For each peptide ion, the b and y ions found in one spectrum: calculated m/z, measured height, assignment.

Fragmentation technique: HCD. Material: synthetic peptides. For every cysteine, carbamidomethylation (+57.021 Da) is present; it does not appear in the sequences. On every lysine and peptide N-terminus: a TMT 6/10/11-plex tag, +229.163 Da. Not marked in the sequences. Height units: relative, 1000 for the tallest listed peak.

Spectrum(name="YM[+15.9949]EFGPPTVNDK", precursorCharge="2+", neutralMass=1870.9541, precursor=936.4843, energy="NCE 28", mz_array=[376.276, 393.234, 451.761, 491.303, 500.287, 540.269, 669.312, 704.414, 805.462, 816.380, 873.401, 902.514, 970.454, 999.567, 1056.589, 1168.555, 1203.657, 1267.623, 1332.700, 1381.666, 1496.693], intensity_array=[1000, 330, 20, 160, 120, 70, 160, 150, 70, 140, 170, 230, 20, 560, 460, 20, 310, 30, 100, 30, 80], annotation=["y1", "b1", "y6(2+)", "y2", "y7(2+)", "b2", "b3", "y4", "y5", "b4", "b5", "y6", "b6", "y7", "y8", "b8", "y9", "b9", "y10", "b10", "b11"])

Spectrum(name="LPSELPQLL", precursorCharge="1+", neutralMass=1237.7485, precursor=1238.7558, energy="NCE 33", mz_array=[343.254, 373.245, 440.307, 470.297, 527.339, 583.381, 656.382, 769.466, 866.518, 896.509, 994.577, 1107.661], intensity_array=[680, 20, 40, 360, 90, 40, 1000, 890, 40, 120, 150, 100], annotation=["b1", "y3", "b2", "y4", "b3", "y5", "b4", "b5", "b6", "y8", "b7", "b8"])

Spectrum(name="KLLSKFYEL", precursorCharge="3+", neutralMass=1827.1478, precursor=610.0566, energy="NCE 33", mz_array=[132.102, 261.145, 294.218, 350.760, 407.302, 450.818, 629.447, 700.512, 702.981, 784.513, 849.034, 928.534, 1015.566, 1128.650, 1241.734], intensity_array=[83, 42, 417, 625, 1000, 208, 292, 42, 208, 167, 125, 125, 333, 125, 83], annotation=["y1", "y2", "b1(2+)", "b2(2+)", "b3(2+)", "b4(2+)", "b5(2+)", "b2", "b6(2+)", "b7(2+)", "b8(2+)", "y5", "y6", "y7", "y8"])

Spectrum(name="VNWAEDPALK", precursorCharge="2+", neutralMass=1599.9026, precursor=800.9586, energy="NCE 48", mz_array=[329.239, 376.276, 443.282, 489.360, 560.397, 629.361, 657.450, 700.398, 772.477, 829.441, 944.468], intensity_array=[850, 760, 1000, 310, 130, 270, 590, 140, 20, 90, 150], annotation=["b1", "y1", "b2", "y2", "y3", "b3", "y4", "b4", "y5", "b5", "b6"])

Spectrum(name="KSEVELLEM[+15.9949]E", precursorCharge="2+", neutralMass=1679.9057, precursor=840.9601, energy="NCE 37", mz_array=[148.060, 295.096, 424.138, 516.310, 572.853, 587.428, 629.395, 674.460, 693.916, 803.503, 902.571, 1031.614, 1144.698, 1257.782], intensity_array=[50, 150, 10, 1000, 520, 50, 180, 10, 120, 70, 40, 150, 70, 30], annotation=["y1", "y2", "y3", "b5(2+)", "b6(2+)", "b1", "b7(2+)", "b2", "b8(2+)", "b3", "b4", "b5", "b6", "b7"])